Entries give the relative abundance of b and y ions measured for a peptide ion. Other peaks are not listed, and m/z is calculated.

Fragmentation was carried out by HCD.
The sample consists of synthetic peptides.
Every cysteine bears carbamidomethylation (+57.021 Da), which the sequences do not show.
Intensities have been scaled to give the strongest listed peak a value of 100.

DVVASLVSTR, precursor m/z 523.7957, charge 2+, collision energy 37
(175.119 12) <y1>
(215.103 82) <b2>
(276.167 4) <y2>
(314.171 22) <b3>
(363.199 18) <y3>
(385.208 4) <b4>
(462.267 30) <y4>
(472.240 1) <b5>
(575.351 19) <y5>
(662.383 75) <y6>
(733.420 100) <y7>
(832.489 56) <y8>

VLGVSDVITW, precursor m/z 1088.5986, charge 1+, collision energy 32
(205.097 5) <y1>
(213.160 21) <b2>
(270.181 37) <b3>
(306.145 16) <y2>
(369.250 20) <b4>
(419.229 3) <y3>
(456.282 4) <b5>
(571.309 100) <b6>
(670.377 35) <b7>
(783.461 7) <b8>

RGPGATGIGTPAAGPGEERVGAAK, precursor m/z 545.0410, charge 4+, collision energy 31
(147.113 5) <y1>
(218.150 3) <y2>
(299.159 4) <b7^2>
(346.208 2) <y4>
(355.701 4) <b8^2>
(365.714 6) <y7^2>
(368.204 2) <b4>
(384.212 5) <b9^2>
(434.735 5) <b10^2>
(437.233 50) <y14^3>
(439.241 8) <b5>
(470.916 2) <y15^3>
(507.272 14) <y10^2>
(535.783 28) <y11^2>
(540.289 7) <b6>
(571.302 37) <y12^2>
(597.310 62) <b7>
(601.378 2) <y6>
(606.820 33) <y13^2>
(655.347 100) <y14^2>
(705.870 5) <y15^2>
(710.394 23) <b8>
(730.421 4) <y7>
(734.381 12) <y16^2>
(767.416 25) <b9>
(819.434 1) <y18^2>
(859.463 1) <y8>
(868.464 20) <b10>
(916.485 2) <y9>
(1013.537 11) <y10>
(1070.559 11) <y11>
(1141.596 6) <y12>
(1212.633 3) <y13>

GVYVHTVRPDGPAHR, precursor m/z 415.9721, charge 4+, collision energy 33
(156.593 2) <y2^2>
(157.097 11) <b2>
(175.119 35) <y1>
(240.638 2) <y4^2>
(269.148 3) <y5^2>
(312.178 7) <y2>
(320.160 3) <b3>
(375.188 2) <y7^2>
(383.215 8) <y3>
(414.887 68) <y11^3>
(447.909 5) <y12^3>
(453.239 5) <y8^2>
(480.268 4) <y4>
(496.257 2) <b14^3>
(502.264 7) <y13^3>
(502.773 23) <y9^2>
(537.289 58) <y5>
(553.297 100) <y10^2>
(591.307 3) <b11^2>
(621.826 77) <y11^2>
(652.316 2) <y6>
(671.360 9) <y12^2>
(749.369 15) <y7>

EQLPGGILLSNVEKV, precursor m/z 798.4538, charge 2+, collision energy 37
(246.181 17) <y2>
(258.108 100) <b2>
(371.193 9) <b3>
(375.224 8) <y3>
(474.292 3) <y4>
(582.288 1) <b6>
(588.335 7) <y5>
(613.361 8) <y12^2>
(675.367 17) <y6>
(788.451 13) <y7>
(901.535 15) <y8>
(1014.619 2) <y9>
(1071.641 4) <y10>
(1128.662 9) <y11>
(1225.715 38) <y12>
(1338.799 3) <y13>

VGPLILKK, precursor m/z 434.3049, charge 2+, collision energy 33
(147.113 22) <y1>
(157.097 19) <b2>
(254.150 6) <b3>
(275.208 30) <y2>
(307.734 1) <y5^2>
(356.260 100) <y6^2>
(367.234 4) <b4>
(384.771 56) <y7^2>
(388.292 38) <y3>
(480.318 3) <b5>
(501.376 58) <y4>
(593.402 2) <b6>
(614.460 52) <y5>
(711.513 34) <y6>
(768.534 86) <y7>

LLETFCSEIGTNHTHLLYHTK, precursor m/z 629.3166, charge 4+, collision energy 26
(147.113 2) <y1>
(221.127 10) <y5^3>
(227.175 39) <b2>
(248.160 3) <y2>
(356.218 3) <b3>
(385.219 3) <y3>
(457.266 3) <b4>
(474.581 2) <y12^3>
(512.276 9) <y13^3>
(548.283 7) <y4>
(604.334 2) <b5>
(632.333 6) <y10^2>
(637.644 12) <y16^3>
(661.367 2) <y5>
(682.857 9) <y11^2>
(686.667 19) <y17^3>
(711.368 100) <y12^2>
(720.349 15) <y18^3>
(763.364 22) <y19^3>
(764.365 8) <b6>
(767.910 63) <y13^2>
(801.058 5) <y20^3>
(832.431 18) <y14^2>
(851.397 3) <b7>
(875.947 46) <y15^2>
(955.963 31) <y16^2>
(980.439 9) <b8>
(1029.497 16) <y17^2>
(1080.021 6) <y18^2>

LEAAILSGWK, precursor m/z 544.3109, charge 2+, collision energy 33
(147.113 5) <y1>
(243.134 83) <b2>
(314.171 23) <b3>
(333.192 8) <y2>
(385.208 10) <b4>
(390.214 15) <y3>
(477.246 28) <y4>
(498.292 3) <b5>
(590.330 36) <y5>
(703.414 27) <y6>
(774.451 28) <y7>
(845.488 100) <y8>
(974.531 21) <y9>

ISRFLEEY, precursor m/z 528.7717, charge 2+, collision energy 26
(182.081 98) <y1>
(201.123 4) <b2>
(311.124 9) <y2>
(357.224 6) <b3>
(373.713 6) <b6^2>
(438.235 22) <b7^2>
(440.166 3) <y3>
(504.293 5) <b4>
(617.377 28) <b5>
(700.319 1) <y5>
(746.420 71) <b6>
(856.420 6) <y6>
(875.462 100) <b7>
(943.452 17) <y7>

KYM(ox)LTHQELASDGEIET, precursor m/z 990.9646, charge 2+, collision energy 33
(120.066 9) <y1>
(249.108 10) <y2>
(292.166 4) <b2>
(362.192 7) <y3>
(439.201 7) <b3>
(524.250 46) <b8^2>
(552.285 7) <b4>
(580.792 39) <b9^2>
(616.311 46) <b10^2>
(653.333 8) <b5>
(659.827 14) <b11^2>
(717.340 38) <b12^2>
(745.851 37) <b13^2>
(750.315 5) <y7>
(790.392 20) <b6>
(810.372 100) <b14^2>
(866.914 16) <b15^2>
(918.450 10) <b7>
(931.435 4) <b16^2>
(1047.493 17) <b8>
(1160.577 17) <b9>
(1231.614 15) <b10>
(1318.646 4) <b11>
(1433.673 5) <b12>

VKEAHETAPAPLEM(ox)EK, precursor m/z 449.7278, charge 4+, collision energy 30
(147.113 7) <y1>
(228.171 3) <b2>
(276.155 5) <y2>
(347.680 3) <b6^2>
(381.689 65) <y6^2>
(398.203 11) <b7^2>
(423.191 12) <y3>
(433.722 100) <b8^2>
(482.248 38) <b9^2>
(517.767 53) <b10^2>
(552.233 44) <y4>
(565.309 2) <b5>
(566.293 3) <b11^2>
(665.317 43) <y5>
(762.370 37) <y6>
(833.407 2) <y7>
(866.437 24) <b8>
(1034.526 2) <b10>

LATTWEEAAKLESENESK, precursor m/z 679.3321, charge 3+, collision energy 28
(147.113 8) <y1>
(185.128 29) <b2>
(234.145 11) <y2>
(286.176 7) <b3>
(477.230 6) <y4>
(532.267 5) <y9^2>
(603.304 14) <y11^2>
(606.273 11) <y5>
(667.825 12) <y12^2>
(693.305 11) <y6>
(732.347 32) <y13^2>
(822.348 12) <y7>
(825.386 58) <y14^2>
(831.388 3) <b7>
(875.910 34) <y15^2>
(902.425 3) <b8>
(926.434 100) <y16^2>
(935.432 13) <y8>
(961.953 41) <y17^2>
(1063.527 8) <y9>
(1134.564 4) <y10>
(1205.601 5) <y11>
(1334.643 2) <y12>

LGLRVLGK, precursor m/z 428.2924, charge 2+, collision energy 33
(147.113 31) <y1>
(171.113 9) <b2>
(204.134 39) <y2>
(220.653 1) <b4^2>
(270.187 2) <b5^2>
(284.197 1) <b3>
(317.218 9) <y3>
(343.240 3) <y6^2>
(371.750 17) <y7^2>
(416.287 4) <y4>
(440.298 24) <b4>
(539.366 27) <b5>
(572.388 10) <y5>
(652.450 37) <b6>
(685.472 19) <y6>
(709.472 46) <b7>
(742.493 100) <y7>